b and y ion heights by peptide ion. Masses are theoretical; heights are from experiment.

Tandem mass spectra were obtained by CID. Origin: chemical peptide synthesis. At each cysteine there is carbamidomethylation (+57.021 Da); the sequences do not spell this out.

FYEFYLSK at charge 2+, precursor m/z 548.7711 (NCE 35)
234.145,3 [y2]
311.139,27 [b2]
329.184,1 [y5^2]
347.229,4 [y3]
440.182,9 [b3]
475.237,2 [y7^2]
510.292,7 [y4]
587.250,2 [b4]
657.361,24 [y5]
750.313,2 [b5]
786.403,100 [y6]
863.397,4 [b6]
949.467,8 [y7]
950.429,4 [b7]

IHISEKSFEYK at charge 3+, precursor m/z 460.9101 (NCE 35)
147.113,2 [y1]
226.137,1 [b4^2]
251.150,44 [b2]
310.176,55 [y2]
337.163,9 [y5^2]
354.706,2 [b6^2]
364.234,18 [b3]
398.222,3 [b7^2]
401.211,7 [y6^2]
439.219,6 [y3]
451.266,4 [b4]
465.732,1 [y7^2]
471.756,2 [b8^2]
509.248,25 [y8^2]
536.277,30 [b9^2]
565.790,100 [y9^2]
580.309,13 [b5]
586.287,8 [y4]
617.809,6 [b10^2]
634.320,30 [y10^2]
673.319,22 [y5]
708.404,11 [b6]
795.436,1 [b7]
801.414,2 [y6]
930.457,1 [y7]
942.504,1 [b8]
1017.489,2 [y8]
1071.547,1 [b9]
1130.573,1 [y9]

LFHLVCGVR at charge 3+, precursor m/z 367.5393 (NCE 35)
137.597,1 [y2^2]
166.108,2 [y3^2]
175.119,7 [y1]
199.613,1 [b3^2]
246.123,40 [y4^2]
256.155,2 [b4^2]
261.160,4 [b2]
274.187,9 [y2]
295.658,12 [y5^2]
305.689,32 [b5^2]
331.209,88 [y3]
352.200,6 [y6^2]
385.705,16 [b6^2]
398.219,13 [b3]
414.215,3 [b7^2]
420.729,39 [y7^2]
463.749,2 [b8^2]
491.239,100 [y4]
511.303,13 [b4]
590.308,6 [y5]
610.371,17 [b5]
703.392,7 [y6]
770.402,1 [b6]
827.423,1 [b7]

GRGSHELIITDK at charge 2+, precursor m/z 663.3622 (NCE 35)
214.130,4 [b2]
262.140,17 [y2]
271.151,1 [b3]
312.646,8 [b6^2]
351.723,2 [y6^2]
358.183,2 [b4]
363.187,49 [y3]
369.188,35 [b7^2]
416.245,11 [y7^2]
425.730,54 [b8^2]
476.271,60 [y4]
482.272,27 [b9^2]
484.774,1 [y8^2]
495.242,13 [b5]
528.290,1 [y9^2]
532.796,14 [b10^2]
556.801,6 [y10^2]
589.356,28 [y5]
590.309,57 [b11^2]
624.285,33 [b6]
634.852,6 [y11^2]
702.440,23 [y6]
737.369,41 [b7]
831.482,7 [y7]
850.453,97 [b8]
963.537,100 [b9]
968.541,3 [y8]
1055.573,2 [y9]
1064.585,16 [b10]
1112.595,14 [y10]
1179.612,48 [b11]

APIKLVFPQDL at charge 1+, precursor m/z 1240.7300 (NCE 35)
375.187,1 [y3]
410.276,2 [b4]
472.240,6 [y4]
523.360,6 [b5]
619.309,13 [y5]
622.429,19 [b6]
718.377,1 [y6]
769.497,100 [b7]
831.461,2 [y7]
866.550,3 [b8]
959.556,14 [y8]
994.608,9 [b9]
1072.640,3 [y9]
1109.635,36 [b10]
1169.693,1 [y10]

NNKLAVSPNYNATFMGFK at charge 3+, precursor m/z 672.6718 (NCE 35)
229.093,2 [b2]
271.158,1 [b5^2]
294.181,2 [y2]
315.159,1 [y5^2]
320.692,1 [b6^2]
351.203,5 [y3]
357.188,4 [b3]
364.208,1 [b7^2]
401.202,1 [y7^2]
458.223,4 [y8^2]
470.272,7 [b4]
482.243,7 [y4]
539.755,6 [y9^2]
541.309,11 [b5]
551.288,18 [b10^2]
608.309,12 [b11^2]
629.312,19 [y5]
640.378,58 [b6]
643.828,26 [b12^2]
645.303,61 [y11^2]
688.819,100 [y12^2]
694.352,5 [b13^2]
727.410,30 [b7]
730.359,22 [y6]
738.353,13 [y13^2]
767.886,3 [b14^2]
773.872,8 [y14^2]
801.396,17 [y7]
824.462,4 [b8]
830.414,11 [y15^2]
833.406,5 [b15^2]
861.917,4 [b16^2]
894.461,6 [y16^2]
915.439,24 [y8]
935.451,7 [b17^2]
938.505,8 [b9]
951.483,1 [y17^2]
1078.503,5 [y9]
1101.569,3 [b10]
1192.546,2 [y10]
1215.612,1 [b11]
1286.649,1 [b12]
1289.598,1 [y11]

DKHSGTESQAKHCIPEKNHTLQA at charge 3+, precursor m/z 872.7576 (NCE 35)
331.198,2 [y3]
342.177,2 [y6^2]
378.170,2 [b7^2]
381.188,1 [b3]
432.245,4 [y4]
519.272,1 [y9^2]
569.304,5 [y5]
575.814,2 [y10^2]
585.281,2 [b11^2]
626.289,4 [b6]
655.830,6 [y11^2]
683.347,4 [y6]
724.359,33 [y12^2]
733.826,10 [b13^2]
755.332,19 [b7]
790.368,100 [b14^2]
811.442,15 [y7]
823.925,25 [y14^2]
838.894,8 [b15^2]
887.954,4 [y15^2]
903.415,9 [b16^2]
931.471,12 [y16^2]
940.485,4 [y8]
967.463,5 [b17^2]
970.422,6 [b9]
1024.484,6 [b18^2]
1037.537,59 [y9]
1041.460,4 [b10]
1046.516,12 [y18^2]
1075.026,19 [y19^2]
1093.014,11 [b19^2]
1118.542,64 [y20^2]
1150.621,12 [y10]
1169.555,20 [b11]
1187.072,52 [y21^2]
1200.080,42 [b21^2]
1306.613,1 [b12]
1310.652,5 [y11]
1447.711,6 [y12]
1575.806,1 [y13]
1579.728,2 [b14]
1646.843,1 [y14]